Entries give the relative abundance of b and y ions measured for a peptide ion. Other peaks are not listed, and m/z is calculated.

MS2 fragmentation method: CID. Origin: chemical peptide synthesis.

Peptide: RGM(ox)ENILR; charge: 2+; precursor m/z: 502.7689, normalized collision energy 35
175.119 606 y1
214.130 40 b2
245.608 29 b4 2+
258.169 31 y4 2+
288.203 80 y2
302.629 31 b5 2+
322.690 25 y5 2+
359.171 94 b6 2+
361.165 46 b3
396.208 58 y6 2+
401.287 207 y3
424.718 36 y7 2+
490.208 400 b4
515.330 532 y4
604.251 189 b5
644.373 91 y5
717.335 555 b6
791.408 44 y6
830.419 999 b7
848.429 290 y7

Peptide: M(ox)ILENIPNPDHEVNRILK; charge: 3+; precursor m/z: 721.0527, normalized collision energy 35
260.197 7 y2
261.127 70 b2
265.195 9 y4 2+
322.216 1 y5 2+
373.281 13 y3
374.211 140 b3
436.272 2 y7 2+
503.253 56 b4
504.801 104 y8 2+
529.382 13 y4
562.315 11 y9 2+
617.296 39 b5
643.425 100 y5
667.862 34 y11 2+
710.332 14 b12 2+
716.389 20 y12 2+
730.380 52 b6
742.493 15 y6
772.931 147 y13 2+
816.888 4 b14 2+
827.433 5 b7
829.952 359 y14 2+
871.536 8 y7
894.474 566 y15 2+
894.939 566 b15 2+
951.016 999 y16 2+
951.481 999 b16 2+
1007.558 53 y17 2+
1008.023 53 b17 2+
1008.595 130 y8
1038.529 4 b9
1123.622 4 y9
1153.556 9 b10
1220.675 22 y10
1431.770 1 y12

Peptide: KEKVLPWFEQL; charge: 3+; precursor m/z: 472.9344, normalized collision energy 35
193.624 1 b3 2+
243.158 53 b4 2+
258.145 5 b2
260.160 15 y2
299.700 46 b5 2+
348.226 7 b6 2+
389.203 6 y3
441.266 60 b7 2+
485.308 1 b4
514.800 94 b8 2+
536.271 5 y4
579.321 230 b9 2+
580.329 155 y9 2+
598.392 7 b5
643.351 999 b10 2+
695.445 1 b6
722.351 1 y5
819.404 4 y6
881.524 1 b7
1028.593 1 b8
1157.635 1 b9

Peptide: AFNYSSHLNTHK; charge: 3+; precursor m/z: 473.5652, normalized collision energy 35
147.113 10 y1
193.113 3 y3 2+
219.113 852 b2
250.135 34 y4 2+
284.172 8 y2
306.677 8 y5 2+
333.156 210 b3
375.206 42 y6 2+
385.219 20 y3
418.722 174 y7 2+
460.717 70 b8 2+
462.238 859 y8 2+
496.219 83 b4
499.262 39 y4
517.738 7 b9 2+
543.770 999 y9 2+
583.251 133 b5
612.346 40 y5
636.791 98 b11 2+
674.326 758 y11 2+
749.405 9 y6
807.342 7 b7
836.437 8 y7
923.469 44 y8

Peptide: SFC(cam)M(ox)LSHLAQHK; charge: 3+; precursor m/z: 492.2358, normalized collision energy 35
147.113 2 y1
235.108 64 b2
242.137 1 y4 2+
284.172 2 y2
298.679 2 y5 2+
367.209 22 y6 2+
395.138 14 b3
410.725 27 y7 2+
412.230 11 y3
440.178 14 b7 2+
467.267 26 y8 2+
483.267 66 y4
496.720 1 b8 2+
532.239 25 b9 2+
540.785 101 y9 2+
542.174 6 b4
596.268 10 b10 2+
596.352 10 y5
620.800 999 y10 2+
655.258 7 b5
664.797 23 b11 2+
694.334 17 y11 2+
733.410 3 y6
742.290 4 b6
820.442 2 y7
879.349 2 b7
933.526 2 y8
992.433 1 b8
1063.470 1 b9
1191.529 2 b10

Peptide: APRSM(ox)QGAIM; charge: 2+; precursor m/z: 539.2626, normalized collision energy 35
169.097 2 b2
263.142 155 y2
280.136 2 b5 2+
325.198 30 b3
334.180 7 y3
344.166 3 b6 2+
372.677 30 b7 2+
391.201 17 y4
408.195 312 b8 2+
412.230 4 b4
464.737 999 b9 2+
503.744 24 y9 2+
519.260 21 y5
559.266 29 b5
666.295 6 y6
687.324 35 b6
744.346 41 b7
753.327 15 y7
815.383 439 b8
909.428 8 y8
928.467 110 b9
1006.481 1 y9

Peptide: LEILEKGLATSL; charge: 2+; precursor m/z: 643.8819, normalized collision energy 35
219.134 306 y2
243.134 518 b2
320.182 234 y3
345.213 5 y7 2+
356.218 449 b3
391.219 295 y4
392.234 44 b7 2+
466.277 13 y9 2+
469.302 217 b4
484.295 66 b9 2+
504.303 53 y5
522.819 284 y10 2+
534.819 123 b10 2+
561.324 270 y6
578.335 529 b11 2+
587.340 101 y11 2+
598.345 317 b5
689.419 383 y7
726.440 182 b6
783.461 57 b7
818.462 643 y8
896.545 999 b8
931.546 727 y9
967.582 777 b9
1044.630 691 y10
1068.630 699 b10
1155.662 52 b11
1173.672 18 y11

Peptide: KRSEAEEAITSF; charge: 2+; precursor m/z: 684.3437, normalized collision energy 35
253.118 125 y2
285.203 21 b2
351.182 12 b6 2+
354.166 162 y3
372.235 9 b3
415.704 33 b7 2+
451.222 156 b8 2+
467.250 53 y4
501.278 55 b4
507.764 419 b9 2+
538.287 27 y5
558.288 523 b10 2+
572.315 67 b5
601.804 686 b11 2+
620.296 10 y11 2+
667.330 121 y6
701.358 154 b6
796.372 11 y7
830.400 231 b7
867.409 12 y8
901.437 302 b8
996.452 18 y9
1014.521 999 b9
1083.484 5 y10
1115.569 102 b10
1202.601 9 b11
1239.585 29 y11

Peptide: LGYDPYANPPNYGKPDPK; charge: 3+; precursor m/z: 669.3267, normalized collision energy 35
228.626 1 y4 2+
244.166 155 y2
321.184 1 y6 2+
334.176 11 b3
359.193 1 y3
402.716 1 y7 2+
449.203 111 b4
456.245 7 y4
546.256 3 b5
556.790 44 y10 2+
584.340 1 y5
613.812 23 y11 2+
641.362 7 y6
649.330 16 y12 2+
709.319 6 b6
730.862 7 y13 2+
775.867 2 b14 2+
779.388 367 y14 2+
780.356 121 b7
804.425 1 y7
824.394 1 b15 2+
836.902 103 y15 2+
881.907 999 b16 2+
894.399 35 b8
918.434 77 y16 2+
918.468 77 y8
946.944 62 y17 2+
991.452 1 b9
1015.521 5 y9
1088.505 1 b10
1112.573 3 y10
1202.548 2 b11
1226.616 1 y11
1297.654 1 y12
1365.611 4 b12
1422.632 1 b13

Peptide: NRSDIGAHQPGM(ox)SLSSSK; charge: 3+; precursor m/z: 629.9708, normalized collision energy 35
179.595 1 b3 2+
204.608 7 y4 2+
234.145 12 y2
237.109 6 b4 2+
261.150 8 y5 2+
271.151 11 b2
321.177 20 y3
322.162 4 b6 2+
357.680 8 b7 2+
358.183 2 b3
378.184 6 y7 2+
406.695 6 y8 2+
408.209 41 y4
426.210 297 b8 2+
455.221 78 y9 2+
473.210 283 b4
490.239 999 b9 2+
519.250 42 y10 2+
521.293 40 y5
567.276 65 b11 2+
586.294 104 b5
608.325 656 y6
643.316 27 b6
651.809 31 y13 2+
684.310 21 b13 2+
708.351 351 y14 2+
714.353 254 b7
740.852 47 b14 2+
755.360 20 y7
784.368 47 b15 2+
809.380 49 y16 2+
812.382 38 y8
851.412 178 b8
871.400 52 b17 2+
887.431 11 y17 2+
909.435 667 y9
979.470 71 b9
1037.493 43 y10
1076.523 3 b10
1133.545 2 b11
1174.552 1 y11

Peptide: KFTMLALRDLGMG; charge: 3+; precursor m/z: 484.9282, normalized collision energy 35
138.589 1 b2 2+
189.113 30 b3 2+
207.080 34 y2
254.633 1 b4 2+
264.101 57 y3
276.171 3 b2
311.175 7 b5 2+
324.660 2 y6 2+
346.694 23 b6 2+
377.185 11 y4
377.218 11 b3
381.202 22 y7 2+
403.236 22 b7 2+
416.721 55 y8 2+
473.263 98 y9 2+
492.212 11 y5
508.259 13 b4
538.783 19 y10 2+
538.800 19 b9 2+
589.307 3 y11 2+
595.342 348 b10 2+
621.343 24 b5
623.852 999 b11 2+
648.313 36 y6
662.841 6 y12 2+
689.373 692 b12 2+
692.380 33 b6
761.397 24 y7
805.464 2 b7
832.435 10 y8
945.519 1 y9
961.565 1 b8
1076.559 1 y10
1076.592 1 b9
1246.698 1 b11

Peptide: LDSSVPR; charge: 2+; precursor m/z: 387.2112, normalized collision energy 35
175.119 11 y1
229.118 627 b2
272.172 230 y2
273.156 43 y5 2+
316.150 90 b3
330.669 4 y6 2+
371.240 216 y3
403.182 17 b4
458.272 119 y4
502.251 76 b5
545.304 999 y5
599.304 4 b6
660.331 86 y6

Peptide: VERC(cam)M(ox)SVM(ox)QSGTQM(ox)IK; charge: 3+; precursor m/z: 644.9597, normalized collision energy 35
193.113 1 b3 2+
204.120 2 y3 2+
229.118 30 b2
260.197 45 y2
268.149 7 y4 2+
273.129 4 b4 2+
346.646 24 b5 2+
347.184 178 y6 2+
385.219 71 b3
390.162 109 b6 2+
390.700 109 y7 2+
407.232 135 y3
454.729 178 y8 2+
513.214 483 b8 2+
528.247 728 y9 2+
535.291 125 y4
545.250 175 b4
577.244 476 b9 2+
577.781 476 y10 2+
620.760 448 b10 2+
621.297 457 y11 2+
636.339 398 y5
649.270 4 b11 2+
692.285 163 b5
693.360 999 y6
763.823 98 b13 2+
774.830 52 y13 2+
779.317 203 b6
780.392 743 y7
837.341 69 b14 2+
852.880 233 y14 2+
878.386 740 b7
893.883 109 b15 2+
908.451 494 y8
917.402 39 y15 2+
1025.421 173 b8
1055.486 350 y9
1153.480 18 b9
1154.554 18 y10
1240.512 5 b10
1241.586 8 y11
1297.533 1 b11
1398.581 2 b12

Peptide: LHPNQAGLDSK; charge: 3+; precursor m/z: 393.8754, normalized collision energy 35
117.576 1 y2 2+
126.079 1 b2 2+
147.113 3 y1
174.605 1 b3 2+
175.090 4 y3 2+
231.627 19 b4 2+
231.632 19 y4 2+
234.145 87 y2
251.150 33 b2
260.142 47 y5 2+
295.656 289 b5 2+
295.661 289 y6 2+
331.174 952 b6 2+
348.203 3 b3
349.172 75 y3
359.685 86 b7 2+
359.690 86 y7 2+
416.227 57 b8 2+
416.712 57 y8 2+
462.246 95 b4
462.256 95 y4
465.238 100 y9 2+
473.741 114 b9 2+
517.257 7 b10 2+
519.277 999 y5
533.767 2 y10 2+
590.305 317 b5
590.314 317 y6
661.342 23 b6
718.363 12 b7
718.373 12 y7
832.416 1 y8